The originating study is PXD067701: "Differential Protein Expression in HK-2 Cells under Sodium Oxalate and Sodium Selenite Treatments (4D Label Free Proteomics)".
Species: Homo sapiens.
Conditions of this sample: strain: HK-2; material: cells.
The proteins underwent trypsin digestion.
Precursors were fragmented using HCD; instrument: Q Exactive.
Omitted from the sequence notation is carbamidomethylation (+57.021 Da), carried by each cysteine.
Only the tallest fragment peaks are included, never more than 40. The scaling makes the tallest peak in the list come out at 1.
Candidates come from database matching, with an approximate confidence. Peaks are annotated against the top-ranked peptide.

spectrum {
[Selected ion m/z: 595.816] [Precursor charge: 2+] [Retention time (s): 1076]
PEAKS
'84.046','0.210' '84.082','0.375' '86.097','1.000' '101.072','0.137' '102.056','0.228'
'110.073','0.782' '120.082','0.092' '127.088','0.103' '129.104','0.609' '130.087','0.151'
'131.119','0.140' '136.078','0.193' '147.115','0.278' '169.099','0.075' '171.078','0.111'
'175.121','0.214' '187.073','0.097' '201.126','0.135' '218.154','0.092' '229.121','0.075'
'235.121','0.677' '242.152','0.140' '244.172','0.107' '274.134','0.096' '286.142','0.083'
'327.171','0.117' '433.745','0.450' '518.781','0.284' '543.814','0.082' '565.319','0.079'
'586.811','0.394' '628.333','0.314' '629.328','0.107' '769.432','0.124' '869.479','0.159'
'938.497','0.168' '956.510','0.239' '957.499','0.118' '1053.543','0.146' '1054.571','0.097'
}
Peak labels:
Imm-H 110.073
b2 235.121
precursor-H2O++ 586.811
y5 628.333
y9 956.510
y1 175.121
y9-H2O 938.497
y8 869.479
AAV internal 242.152
PSAA internal 327.171
Best hit: HPSAAVPVCPR
ID confidence: firm, 99%
Elemental formula: C51H83N17O14S
Bond coverage: 4 of 10
Taxon: Homo sapiens
Observed mass: 1189.617 Da
Cleavage: one end was not made by the enzyme
Stretches of unproven order: H1-P2, A4-V6, P7-P10